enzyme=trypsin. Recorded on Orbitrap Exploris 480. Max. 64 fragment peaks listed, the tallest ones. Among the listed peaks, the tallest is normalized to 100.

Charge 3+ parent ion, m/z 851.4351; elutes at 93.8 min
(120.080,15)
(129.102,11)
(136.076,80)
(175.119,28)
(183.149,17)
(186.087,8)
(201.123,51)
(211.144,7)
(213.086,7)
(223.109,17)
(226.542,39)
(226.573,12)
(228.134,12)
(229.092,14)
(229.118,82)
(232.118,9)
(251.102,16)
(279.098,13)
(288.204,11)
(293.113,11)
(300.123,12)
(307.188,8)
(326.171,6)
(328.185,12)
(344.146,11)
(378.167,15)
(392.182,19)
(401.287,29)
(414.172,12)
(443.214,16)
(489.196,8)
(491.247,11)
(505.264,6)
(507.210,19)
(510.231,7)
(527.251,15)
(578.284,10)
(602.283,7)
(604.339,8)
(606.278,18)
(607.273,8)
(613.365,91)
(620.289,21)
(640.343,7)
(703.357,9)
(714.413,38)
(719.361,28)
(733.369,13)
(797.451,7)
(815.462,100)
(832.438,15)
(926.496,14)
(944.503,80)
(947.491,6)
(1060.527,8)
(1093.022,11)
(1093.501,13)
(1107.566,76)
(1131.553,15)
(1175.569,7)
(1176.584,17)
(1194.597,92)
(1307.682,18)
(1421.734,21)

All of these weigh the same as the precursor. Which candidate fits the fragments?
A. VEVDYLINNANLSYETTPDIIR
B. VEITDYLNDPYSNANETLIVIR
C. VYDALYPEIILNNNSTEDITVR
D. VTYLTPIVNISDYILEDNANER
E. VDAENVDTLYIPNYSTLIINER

Best fit: A
How many b and y ions match? 19 for A, 3 for B, 2 for C, 3 for D and 1 for E.

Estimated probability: 0.99
Annotation:
| m/z | ion |
|---|---|
| 136.076 | immonium Y |
| 175.119 | y1 |
| 186.087 | int(NA) |
| 201.123 | a2 |
| 213.086 | int(PD) |
| 223.109 | int(SY-28) |
| 228.134 | int(IN) |
| 229.092 | int(NN) |
| 229.118 | b2 |
| 251.102 | int(SY) |
| 279.098 | int(DY) |
| 288.204 | y2 |
| 293.113 | int(YE) |
| 307.188 | y5^2 |
| 326.171 | int(PDI) |
| 328.185 | b3 |
| 344.146 | int(EVD) |
| 378.167 | int(VDY) |
| 392.182 | int(DYL) |
| 401.287 | y3 |
| 414.172 | int(NNAN) |
| 443.214 | b4 |
| 491.247 | int(VDYL) |
| 505.264 | int(DYLI) |
| 507.210 | int(EVDY) |
| 578.284 | a5 |
| 606.278 | b5 |
| 613.365 | y5 |
| 714.413 | y6 |
| 719.361 | b6 |
| 797.451 | y7-18 |
| 815.462 | y7 |
| 832.438 | b7 |
| 926.496 | y8-18 |
| 944.503 | y8 |
| 1060.527 | b9 |
| 1107.566 | y9 |
| 1176.584 | y10-18 |
| 1194.597 | y10 |
| 1307.682 | y11 |
| 1421.734 | y12 |